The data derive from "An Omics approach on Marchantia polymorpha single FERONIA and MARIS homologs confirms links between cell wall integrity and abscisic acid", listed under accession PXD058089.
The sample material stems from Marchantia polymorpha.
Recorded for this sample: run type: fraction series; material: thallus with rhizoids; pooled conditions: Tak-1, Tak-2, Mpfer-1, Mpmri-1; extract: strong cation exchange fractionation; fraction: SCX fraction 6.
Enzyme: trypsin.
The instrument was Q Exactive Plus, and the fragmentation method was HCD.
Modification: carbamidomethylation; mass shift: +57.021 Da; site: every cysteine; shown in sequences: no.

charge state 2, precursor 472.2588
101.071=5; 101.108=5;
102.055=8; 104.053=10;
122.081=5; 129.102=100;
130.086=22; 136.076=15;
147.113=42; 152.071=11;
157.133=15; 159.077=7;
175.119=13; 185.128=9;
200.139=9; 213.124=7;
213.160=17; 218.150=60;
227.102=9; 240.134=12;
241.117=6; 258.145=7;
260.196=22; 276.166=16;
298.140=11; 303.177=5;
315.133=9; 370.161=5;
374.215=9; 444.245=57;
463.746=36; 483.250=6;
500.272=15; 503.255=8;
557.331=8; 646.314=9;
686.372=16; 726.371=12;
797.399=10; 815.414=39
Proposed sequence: KEEIPEAK
P(correct): 99%
Monoisotopic mass: 942.5022 Da
Matched intensity: 72%
Bonds covered: 6 of 7
Fragment annotation:
101.071=5 ?; 101.108=5 a1;
102.055=8 immonium E; 104.053=10 ?;
122.081=5 ?; 129.102=100 y1-H2O;
130.086=22 y1-NH3; 136.076=15 ?;
147.113=42 y1; 152.071=11 ?;
157.133=15 ?; 159.077=7 ?;
175.119=13 ?; 185.128=9 ?;
200.139=9 y2-H2O; 213.124=7 ?;
213.160=17 ?; 218.150=60 y2;
227.102=9 int(PE); 240.134=12 b2-H2O;
241.117=6 b2-NH3; 258.145=7 b2;
260.196=22 ?; 276.166=16 ?;
298.140=11 int(PEA); 303.177=5 ?;
315.133=9 ?; 370.161=5 b3-NH3;
374.215=9 ?; 444.245=57 y4;
463.746=36 precursor-NH3++; 483.250=6 b4-NH3;
500.272=15 b4; 503.255=8 ?;
557.331=8 y5; 646.314=9 ?;
686.372=16 y6; 726.371=12 b6;
797.399=10 b7; 815.414=39 y7